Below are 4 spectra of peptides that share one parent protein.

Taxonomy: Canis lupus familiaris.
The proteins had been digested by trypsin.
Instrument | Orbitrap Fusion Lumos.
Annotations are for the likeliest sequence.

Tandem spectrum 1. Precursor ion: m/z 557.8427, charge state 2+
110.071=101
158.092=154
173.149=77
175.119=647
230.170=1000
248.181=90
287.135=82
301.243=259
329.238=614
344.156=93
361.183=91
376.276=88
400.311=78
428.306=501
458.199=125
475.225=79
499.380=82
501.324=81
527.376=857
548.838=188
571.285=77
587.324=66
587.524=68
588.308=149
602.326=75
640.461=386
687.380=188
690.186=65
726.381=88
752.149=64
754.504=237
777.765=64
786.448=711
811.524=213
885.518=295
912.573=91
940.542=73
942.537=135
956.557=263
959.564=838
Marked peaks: 175.12 -> y1 +R | 361.18 -> y3 +GE | 475.23 -> y4 +N | 588.31 -> y5 +L | 687.38 -> y6 +V | 786.45 -> y7 +V | 329.24 -> b1 +[TMT6plex]-V | 428.31 -> b2 +V | 527.38 -> b3 +V | 640.46 -> b4 +L | 754.50 -> b5 +N | 811.52 -> b6 +G | 158.09 -> y1-17 | 287.14 -> y2-17 | 344.16 -> y3-17 | 458.20 -> y4-17 | 571.29 -> y5-17 | 301.24 -> a1 | 400.31 -> a2 | 499.38 -> a3 | 548.84 -> precursor-18^2 | 230.17 -> whole tag
Best match: [TMT6plex]-VVVLNGER
Chance of being right: 99%
Alternative assignments: none

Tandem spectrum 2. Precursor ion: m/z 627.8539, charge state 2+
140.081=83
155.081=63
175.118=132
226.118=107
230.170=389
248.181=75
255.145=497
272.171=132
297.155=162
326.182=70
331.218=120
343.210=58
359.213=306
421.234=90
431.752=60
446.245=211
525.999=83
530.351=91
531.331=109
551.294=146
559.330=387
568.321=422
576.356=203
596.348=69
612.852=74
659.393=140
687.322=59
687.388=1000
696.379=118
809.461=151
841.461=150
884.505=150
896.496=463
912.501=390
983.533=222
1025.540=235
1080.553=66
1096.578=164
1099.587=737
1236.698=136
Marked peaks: 175.12 -> y1 +R | 272.17 -> y2 +P | 343.21 -> y3 +A | 568.32 -> y6 +PGA | 696.38 -> y7 +Q | 809.46 -> y8 +L | 896.50 -> y9 +S | 359.21 -> b1 +[TMT6plex]-E | 446.25 -> b2 +S | 559.33 -> b3 +L | 687.39 -> b4 +Q | 841.46 -> b6 +PG | 912.50 -> b7 +A | 983.53 -> b8 +A | 255.15 -> y2-17 | 326.18 -> y3-17 | 551.29 -> y6-17 | 331.22 -> a1 | 531.33 -> a3 | 659.39 -> a4 | 884.51 -> a7 | 155.08 -> int. PG | 226.12 -> int. QP | 297.16 -> int. PGAA | 230.17 -> whole tag
Best match: [TMT6plex]-ESLQPGAAPR
Chance of being right: 99%
Alternative assignments: none

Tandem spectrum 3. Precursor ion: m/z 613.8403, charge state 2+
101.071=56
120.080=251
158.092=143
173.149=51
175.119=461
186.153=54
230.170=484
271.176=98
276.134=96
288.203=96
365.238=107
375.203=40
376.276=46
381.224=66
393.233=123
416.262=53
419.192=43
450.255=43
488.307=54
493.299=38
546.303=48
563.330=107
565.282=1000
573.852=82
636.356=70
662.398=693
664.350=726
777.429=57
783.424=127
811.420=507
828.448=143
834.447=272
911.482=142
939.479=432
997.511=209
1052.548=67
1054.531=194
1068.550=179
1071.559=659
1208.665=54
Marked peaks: 175.12 -> y1 +R | 288.20 -> y2 +I | 416.26 -> y3 +Q | 563.33 -> y4 +F | 662.40 -> y5 +V | 777.43 -> y6 +D | 834.45 -> y7 +G | 393.23 -> b1 +[TMT6plex]-Y | 450.26 -> b2 +G | 565.28 -> b3 +D | 664.35 -> b4 +V | 811.42 -> b5 +F | 939.48 -> b6 +Q | 158.09 -> y1-17 | 271.18 -> y2-17 | 546.30 -> y4-17 | 365.24 -> a1 | 636.36 -> a4 | 783.42 -> a5 | 911.48 -> a6 | 276.13 -> int. FQ | 375.20 -> int. VFQ | 419.19 -> int. GDVF | 101.07 -> immonium Q | 120.08 -> immonium F | 230.17 -> whole tag
Best match: [TMT6plex]-YGDVFQIR
Chance of being right: 99%
Alternative assignments: none

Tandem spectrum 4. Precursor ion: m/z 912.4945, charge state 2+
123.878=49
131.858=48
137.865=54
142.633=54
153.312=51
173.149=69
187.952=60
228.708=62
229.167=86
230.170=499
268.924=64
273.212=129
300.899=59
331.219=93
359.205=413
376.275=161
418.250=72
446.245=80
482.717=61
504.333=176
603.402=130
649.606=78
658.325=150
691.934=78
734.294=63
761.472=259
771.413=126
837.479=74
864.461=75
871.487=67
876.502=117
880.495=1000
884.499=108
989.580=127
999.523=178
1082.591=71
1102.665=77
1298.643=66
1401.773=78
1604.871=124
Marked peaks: 376.28 -> y1 +K[TMT6plex] | 504.33 -> y2 +Q | 603.40 -> y3 +V | 761.47 -> y5 +SA | 876.50 -> y6 +D | 989.58 -> y7 +L | 1102.67 -> y8 +L | 446.25 -> b2 +[TMT6plex]-ES | 1401.77 -> y11-64 | 658.33 -> b4-64 | 771.41 -> b5-64 | 999.52 -> b7-64 | 331.22 -> a1 | 418.25 -> a2 | 880.50 -> precursor-64^2 | 230.17 -> whole tag
Best match: [TMT6plex]-ESM[Oxidation]ELLDSAVQK[TMT6plex]
Chance of being right: 99%
Alternative assignments: none

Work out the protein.
Cytochrome P450 family 1 subfamily B member 1 (CYP1B1, A0A8C0TQT8).

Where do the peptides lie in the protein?
YGDVFQIR (81-88), VVVLNGER (94-101), ESLQPGAAPR (281-290), ESMELLDSAVQK (524-535).

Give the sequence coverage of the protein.
The protein has 543 residues and they cover 38 of them (7%).